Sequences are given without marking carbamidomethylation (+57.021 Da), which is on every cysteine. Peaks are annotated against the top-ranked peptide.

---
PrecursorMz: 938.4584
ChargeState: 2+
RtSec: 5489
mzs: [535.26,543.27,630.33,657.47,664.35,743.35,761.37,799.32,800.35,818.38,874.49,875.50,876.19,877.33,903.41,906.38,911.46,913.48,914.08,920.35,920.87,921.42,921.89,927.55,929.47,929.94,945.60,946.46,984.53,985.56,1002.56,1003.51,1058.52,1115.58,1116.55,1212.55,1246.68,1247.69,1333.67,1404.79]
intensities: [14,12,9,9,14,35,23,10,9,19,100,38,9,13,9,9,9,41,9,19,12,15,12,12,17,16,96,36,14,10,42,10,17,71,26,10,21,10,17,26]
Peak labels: 535.26 y4, 664.35 y5 +E, 874.49 y7 +PI, 945.60 y8 +A, 1058.52 y9 +I, 1115.58 y10 +G, 1246.68 y11 +M, 1333.67 y12 +S, 1404.79 y13 +A, 543.27 b6, 630.33 b7 +S, 761.37 b8 +M, 818.38 b9 +G, 1002.56 b11 +IA, 1212.55 b13 +PI, 927.55 y8-H2O, 743.35 b8-H2O, 913.48 b10-H2O, 984.53 b11-H2O, 929.47 prec-H2O 2+, 875.50 y7 13C, 946.46 y8 13C, 985.56 b11-H2O 13C, 1003.51 b11 13C, 1116.55 y10 13C, 1247.69 y11 13C
Best match: IADTAASMGIAPIELCDK, probability 0.99
PTMs: only the fixed ones
Monoisotopic mass: 1874.9118 Da
Explained intensity: 82%
Bond coverage: 9 of 17
Source protein: Nucleoside diphosphate kinase, mitochondrial (AB1Y20_022949, A0AB34JCN9)
Species: Prymnesium parvum
Measured neutral mass: 1874.902 Da

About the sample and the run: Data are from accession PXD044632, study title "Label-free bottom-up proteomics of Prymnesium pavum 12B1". organism=Prymnesium parvum. Conditions of this sample: strain: 12B1; material: lyophilized cell pellet; extract: tryptic peptides (urea/SDS lysate). Proteolysis: trypsin. Peptides were fragmented with CID and the spectra were recorded on Orbitrap Fusion. MS2 resolution: low (0.5 m/z tolerance).